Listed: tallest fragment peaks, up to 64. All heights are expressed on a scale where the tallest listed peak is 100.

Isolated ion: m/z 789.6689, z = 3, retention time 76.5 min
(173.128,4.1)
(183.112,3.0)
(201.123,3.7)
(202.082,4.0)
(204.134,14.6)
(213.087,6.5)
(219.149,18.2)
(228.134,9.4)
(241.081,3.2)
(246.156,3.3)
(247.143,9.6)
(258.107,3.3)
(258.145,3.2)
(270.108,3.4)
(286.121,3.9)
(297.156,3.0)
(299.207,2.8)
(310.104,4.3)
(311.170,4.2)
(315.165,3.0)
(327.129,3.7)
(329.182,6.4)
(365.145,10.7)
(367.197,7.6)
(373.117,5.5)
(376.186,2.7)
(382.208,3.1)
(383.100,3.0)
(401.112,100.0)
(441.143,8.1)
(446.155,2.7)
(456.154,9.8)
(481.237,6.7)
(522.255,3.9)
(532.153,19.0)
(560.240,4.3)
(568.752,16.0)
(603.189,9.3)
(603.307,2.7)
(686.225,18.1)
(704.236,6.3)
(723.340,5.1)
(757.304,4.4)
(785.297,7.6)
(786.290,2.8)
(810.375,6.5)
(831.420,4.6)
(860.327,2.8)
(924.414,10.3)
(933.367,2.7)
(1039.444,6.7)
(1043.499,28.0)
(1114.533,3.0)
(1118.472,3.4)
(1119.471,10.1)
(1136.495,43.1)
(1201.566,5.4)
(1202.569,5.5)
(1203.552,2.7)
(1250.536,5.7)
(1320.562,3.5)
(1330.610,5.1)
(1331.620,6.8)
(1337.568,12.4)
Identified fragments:
  204.134 y2 +GK
  367.197 y3 +Y
  481.237 y4 +N
  723.340 y6 +NQ
  810.375 y7 +S
  924.414 y8 +N
  1039.444 y9 +D
  1136.495 y10 +P
  568.752 y10^2+
  1250.536 y11 +N
  1337.568 y12 +S
  241.081 b2 +(pyro)-QE
  401.112 b3 +C(cam)
  532.153 b4 +M
  603.189 b5 +A
  704.236 b6 +T
  860.327 b8 +VG
  1119.471 y10-NH3
  560.240 y10-NH3^2+
  383.100 b3-H2O
  686.225 b6-H2O
  785.297 b7-H2O
  213.087 a2
  373.117 a3
  173.128 int TV-CO
  183.112 int TV-H2O
  201.123 int TV
  202.082 int SN
  228.134 int VGA
  258.145 int TVG
  315.165 int GAVS
  327.129 int NPD
  329.182 int ATVG
Candidates: {"(pyro)-QEC(cam)MATVGAVSNPDNSNQNYGK": "99%"}
Modifications: cyclisation to pyroglutamate on the N-terminus and carbamidomethylation on C3 | Precursor error: -2.3 ppm | Matched intensity: 68% | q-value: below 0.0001 | Protein's organism: Ruegeria pomeroyi | Observed mass: 2365.985 Da | Residues whose order the peaks leave open: Q1-E2, V7-G8, A9-V10, N17-Q18, G21-K22
Probably mixed in: FVESAPDEVVEEAR/2 at m/z 788.88, with y2 246.156, b2 247.143, b3 376.186, y5 603.307, y7 831.420, y9 1043.499, y10 1114.533, y11 1201.566, y12 1330.610

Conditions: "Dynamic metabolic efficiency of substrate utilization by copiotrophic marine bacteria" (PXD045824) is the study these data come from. Species in the dataset: Alteromonas macleodii and Ruegeria pomeroyi DSS-3. Experimental condition: strain: DSS-3; material: cells; medium: acetate. Proteins were proteolysed with trypsin. The mass spectrometer was Orbitrap Fusion.